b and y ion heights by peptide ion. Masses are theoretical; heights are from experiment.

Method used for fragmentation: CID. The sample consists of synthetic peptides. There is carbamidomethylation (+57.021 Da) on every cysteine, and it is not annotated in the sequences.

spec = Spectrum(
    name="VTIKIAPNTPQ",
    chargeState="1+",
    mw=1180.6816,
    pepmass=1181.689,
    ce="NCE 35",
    mass=[345.18, 442.30, 459.22, 555.39, 556.27, 626.42, 627.31, 723.48, 740.39, 837.52, 868.49, 938.57, 981.57, 1035.62],
    abundance=[2, 6, 1, 22, 52, 77, 59, 6, 6, 14, 20, 100, 11, 42],
    ion=["y3", "b4", "y4", "b5", "y5", "b6", "y6", "b7", "y7", "b8", "y8", "b9", "y9", "b10"]
)

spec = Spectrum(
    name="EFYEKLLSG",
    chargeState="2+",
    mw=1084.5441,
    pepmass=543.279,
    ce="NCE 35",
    mass=[163.07, 259.17, 276.16, 277.12, 389.24, 405.22, 440.18, 462.25, 478.76, 505.76, 517.33, 569.22, 646.38, 809.44, 810.40, 923.49],
    abundance=[48, 11, 17, 17, 11, 67, 7, 7, 4, 20, 100, 4, 54, 48, 22, 33],
    ion=["y2", "y5(2+)", "y3", "b2", "y4", "y7(2+)", "b3", "b7(2+)", "y8(2+)", "b8(2+)", "y5", "b4", "y6", "y7", "b6", "b7"]
)

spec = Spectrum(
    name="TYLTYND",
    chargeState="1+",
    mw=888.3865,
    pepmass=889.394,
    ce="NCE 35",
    mass=[248.09, 265.12, 378.20, 411.15, 479.25, 512.20, 625.28, 642.31, 756.36, 788.35],
    abundance=[2, 10, 20, 35, 53, 84, 100, 92, 75, 4],
    ion=["y2", "b2", "b3", "y3", "b4", "y4", "y5", "b5", "b6", "y6"]
)

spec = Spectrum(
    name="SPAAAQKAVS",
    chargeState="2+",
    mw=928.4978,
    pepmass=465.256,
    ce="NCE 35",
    mass=[185.09, 256.13, 276.16, 302.18, 327.17, 337.70, 363.20, 373.21, 398.20, 404.25, 412.73, 421.74, 526.26, 532.31, 603.35, 654.36, 674.38, 745.42],
    abundance=[32, 43, 5, 2, 70, 2, 32, 35, 78, 28, 20, 100, 28, 63, 92, 30, 48, 55],
    ion=["b2", "b3", "y3", "y6(2+)", "b4", "y7(2+)", "b8(2+)", "y8(2+)", "b5", "y4", "b9(2+)", "y9(2+)", "b6", "y5", "y6", "b7", "y7", "y8"]
)

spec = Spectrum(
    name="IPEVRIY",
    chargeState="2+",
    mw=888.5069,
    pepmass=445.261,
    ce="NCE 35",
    mass=[182.08, 211.14, 340.19, 354.72, 388.72, 550.33, 679.38, 776.43],
    abundance=[1, 2, 1, 1, 100, 3, 10, 9],
    ion=["y1", "b2", "b3", "b6(2+)", "y6(2+)", "y4", "y5", "y6"]
)

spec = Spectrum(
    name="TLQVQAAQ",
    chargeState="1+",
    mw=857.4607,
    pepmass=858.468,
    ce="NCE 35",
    mass=[343.20, 417.21, 442.27, 516.28, 570.32, 641.36, 644.34, 712.40],
    abundance=[5, 13, 6, 10, 17, 59, 13, 100],
    ion=["b3", "y4", "b4", "y5", "b5", "b6", "y6", "b7"]
)